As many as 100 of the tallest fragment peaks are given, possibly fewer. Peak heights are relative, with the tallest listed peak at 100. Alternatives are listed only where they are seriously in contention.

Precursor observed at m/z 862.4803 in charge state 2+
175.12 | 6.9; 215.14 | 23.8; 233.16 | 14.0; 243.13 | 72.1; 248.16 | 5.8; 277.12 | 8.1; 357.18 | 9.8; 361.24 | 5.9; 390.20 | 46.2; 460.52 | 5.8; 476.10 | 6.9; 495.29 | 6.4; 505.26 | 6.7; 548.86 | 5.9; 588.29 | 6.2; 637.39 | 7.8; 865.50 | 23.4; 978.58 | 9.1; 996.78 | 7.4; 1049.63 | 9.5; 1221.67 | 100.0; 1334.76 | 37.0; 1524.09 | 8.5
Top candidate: LEFLGDAILDYLITK
Chance of being right: 0.99
Mods: none | Molecular formula: C82H130N16O24 | Theoretical neutral mass: 1722.9444 Da | Mass error: +1.0 ppm | Cleavages seen: 9 of 14 | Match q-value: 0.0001 | From protein: Endoribonuclease Dicer (DICER1, Q9UPY3) | Taxon: Homo sapiens | Precursor neutral mass: 1722.946 Da
Peak assignments:
215.14	a2
243.13	b2
248.16	y2
277.12	EF internal
357.18	LGDA internal
361.24	y3
390.20	b3
505.26	ILDY internal
637.39	y5
865.50	y7
978.58	y8
1049.63	y9
1221.67	y11
1334.76	y12

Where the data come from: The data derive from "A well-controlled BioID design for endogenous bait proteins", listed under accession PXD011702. The sample analysed here came from Homo sapiens. Sample details: strain: HCT116; material: cells; treatment: doxorubicin and biotin; dose: doxorubicin 1 µM; biotin 50 µM; time: 24 h; medium: McCoy's 5A with dialyzed FBS; extract: streptavidin enrichment of biotinylated proteins. The protease here was trypsin. The spectra were recorded on Q Exactive. Processing: isotope clusters collapsed and converted to charge 1; other peaks left as measured.